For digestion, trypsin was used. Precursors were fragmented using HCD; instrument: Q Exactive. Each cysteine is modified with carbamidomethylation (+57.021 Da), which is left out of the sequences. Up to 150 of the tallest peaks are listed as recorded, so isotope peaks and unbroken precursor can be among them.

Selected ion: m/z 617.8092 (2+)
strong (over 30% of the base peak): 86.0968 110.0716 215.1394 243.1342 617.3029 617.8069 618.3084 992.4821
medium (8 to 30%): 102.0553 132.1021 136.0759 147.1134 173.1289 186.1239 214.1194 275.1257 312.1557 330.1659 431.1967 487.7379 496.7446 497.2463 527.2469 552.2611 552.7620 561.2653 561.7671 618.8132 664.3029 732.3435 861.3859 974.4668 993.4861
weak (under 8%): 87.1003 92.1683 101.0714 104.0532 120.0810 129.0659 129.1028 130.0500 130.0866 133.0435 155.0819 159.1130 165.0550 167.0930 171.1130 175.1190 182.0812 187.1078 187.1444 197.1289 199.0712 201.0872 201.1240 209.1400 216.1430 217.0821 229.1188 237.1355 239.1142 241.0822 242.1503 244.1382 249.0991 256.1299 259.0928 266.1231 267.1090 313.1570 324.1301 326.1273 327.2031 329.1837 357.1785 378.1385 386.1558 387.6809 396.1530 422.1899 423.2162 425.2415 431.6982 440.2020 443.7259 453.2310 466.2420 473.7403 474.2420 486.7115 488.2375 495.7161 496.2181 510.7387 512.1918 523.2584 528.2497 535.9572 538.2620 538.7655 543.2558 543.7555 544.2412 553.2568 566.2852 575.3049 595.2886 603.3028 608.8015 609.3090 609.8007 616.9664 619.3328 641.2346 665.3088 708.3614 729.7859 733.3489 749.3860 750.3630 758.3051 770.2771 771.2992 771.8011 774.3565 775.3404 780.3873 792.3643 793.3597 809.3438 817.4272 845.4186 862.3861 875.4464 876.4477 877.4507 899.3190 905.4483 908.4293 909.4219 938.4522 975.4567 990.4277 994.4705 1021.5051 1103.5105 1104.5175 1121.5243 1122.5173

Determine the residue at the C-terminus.
Leucine or isoleucine, i.e. L/I.

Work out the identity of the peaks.
132.1021 y1 +L, 527.2469 y4 +HEE, 664.3029 y5 +H, 792.3643 y6 +Q, 905.4483 y7 +L, 453.2310 y7++, 992.4821 y8 +S, 496.7446 y8++, 1121.5243 y9 +E, 561.2653 y9++, 243.1342 b2 +LE, 330.1659 b3 +S, 708.3614 b6 +LQH, 423.2162 b7++ +H, 974.4668 b8 +E, 487.7379 b8++, 1103.5105 b9 +E, 552.2611 b9++, 774.3565 y6-H2O, 775.3404 y6-NH3, 387.6809 y6-H2O++, 975.4567 y8-NH3, 312.1557 b3-H2O, 425.2415 b4-H2O, 543.2558 b9-H2O++, 215.1394 a2, 608.8015 parent-H2O++, 617.8069 parent++, 173.1289 SL-CO internal, 199.0712 ES-H2O internal, 201.1240 SL internal, 217.0821 ES internal, 239.1142 HE-CO internal, 241.0822 EE-H2O internal, 242.1503 LQ internal, 249.0991 HE-H2O internal, 259.0928 EE internal, 266.1231 QH internal, 267.1090 HE internal, 275.1257 HH internal, 329.1837 SLQ internal, 378.1385 HEE-H2O internal, 396.1530 HEE internal, 466.2420 SLQH internal, 86.0968 imm L/I, 101.0714 imm Q, 102.0553 imm E, 110.0716 imm H, 87.1003 imm L/I 13C, 216.1430 a2 13C, 244.1382 b2 13C, 313.1570 b3-H2O 13C, 488.2375 b8++ 13C, 497.2463 y8++ 13C, 528.2497 y4 13C, 543.7555 b9-H2O++ 13C, 552.7620 b9++ 13C, 561.7671 y9++ 13C, 618.3084 parent++ 13C, 618.8132 parent++ 13C2, 665.3088 y5 13C, 993.4861 y8 13C, 1104.5175 b9 13C

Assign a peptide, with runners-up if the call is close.
#1 LESLQHHEEL - 99%

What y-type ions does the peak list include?
y1, y4, y5, y6, y7, y8 and y9.

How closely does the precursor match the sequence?
The theoretical m/z is 617.8068, which gives an error of +4.0 ppm.

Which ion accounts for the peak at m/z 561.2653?
That's y9++ at m/z 561.2653, in other words the last 9 residues (ESLQHHEEL), charge 2+.

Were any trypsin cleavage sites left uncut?
The peptide contains none.